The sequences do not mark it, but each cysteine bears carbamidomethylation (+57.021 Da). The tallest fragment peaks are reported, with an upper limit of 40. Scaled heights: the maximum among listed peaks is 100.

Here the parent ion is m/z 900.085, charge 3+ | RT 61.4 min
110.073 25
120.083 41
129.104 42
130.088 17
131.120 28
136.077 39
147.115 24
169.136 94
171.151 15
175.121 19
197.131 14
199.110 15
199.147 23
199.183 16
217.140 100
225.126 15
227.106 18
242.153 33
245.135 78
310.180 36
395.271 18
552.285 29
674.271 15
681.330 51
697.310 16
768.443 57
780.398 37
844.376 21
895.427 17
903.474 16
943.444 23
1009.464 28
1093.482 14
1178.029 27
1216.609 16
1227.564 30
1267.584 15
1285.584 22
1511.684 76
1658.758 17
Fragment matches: 175.12 = y1; 552.29 = y4; 681.33 = y5; 780.40 = y6; 895.43 = y7; 1009.46 = y8; 1285.58 = y10; 1511.68 = y12; 1658.76 = y13; 1178.03 = y19²⁺; 1227.56 = y20²⁺; 245.14 = b2; 1267.58 = y10-H2O; 217.14 = a2; 199.11 = PE-CO internal; 227.11 = PE internal; 110.07 = imm(H); 120.08 = imm(F)
Possible sequences:
1. LMVGIEMEHFPEFENDVEFTER (near certain)
Mods: none
Bond coverage: 11 of 21
Neutral mass: 2697.233 Da

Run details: This sample is of Homo sapiens origin. Acquired with HCD fragmentation.